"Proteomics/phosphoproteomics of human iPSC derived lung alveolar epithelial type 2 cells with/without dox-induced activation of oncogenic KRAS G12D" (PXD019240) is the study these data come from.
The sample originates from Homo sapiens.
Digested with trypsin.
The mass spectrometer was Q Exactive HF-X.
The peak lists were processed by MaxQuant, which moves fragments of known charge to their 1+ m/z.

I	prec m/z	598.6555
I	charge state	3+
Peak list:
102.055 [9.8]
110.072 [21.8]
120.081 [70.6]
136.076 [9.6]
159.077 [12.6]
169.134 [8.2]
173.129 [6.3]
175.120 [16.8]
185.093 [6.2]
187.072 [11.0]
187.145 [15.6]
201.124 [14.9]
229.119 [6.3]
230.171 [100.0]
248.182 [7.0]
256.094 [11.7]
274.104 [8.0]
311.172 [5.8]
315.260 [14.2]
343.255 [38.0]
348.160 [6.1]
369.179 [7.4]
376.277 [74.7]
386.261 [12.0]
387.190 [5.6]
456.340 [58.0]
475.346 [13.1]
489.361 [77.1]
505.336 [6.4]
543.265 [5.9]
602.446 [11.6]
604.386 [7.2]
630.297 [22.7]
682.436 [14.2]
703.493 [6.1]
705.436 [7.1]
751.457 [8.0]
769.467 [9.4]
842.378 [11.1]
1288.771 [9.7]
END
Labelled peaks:
mz,ion
376.277,y1 +K[TMT6plex]
489.361,y2 +L
602.446,y3 +I
703.493,y4 +T
187.072,b2 +DA
274.104,b3 +S
387.190,b4 +L
256.094,b3-H2O
369.179,b4-H2O
159.077,a2
348.160,internal SLM[Oxidation]
230.171,cleaved tag
Peptide: DASLM[Oxidation]VTNDGATILK[TMT6plex] [almost certain, 99%]
Mods: oxidation on M5 and a TMT 6/10/11-plex tag on K15
Theoretical neutral mass: 1792.9444 Da
Explained intensity: 43%
Bonds covered: 7 of 14
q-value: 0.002
Protein match: T-complex protein 1 subunit beta (CCT2, P78371)
Position in protein: 58-72
Taxon: Homo sapiens
Measured neutral mass: 1792.945 Da
Order not fixed by the main ion series: D1-A2, M5-A11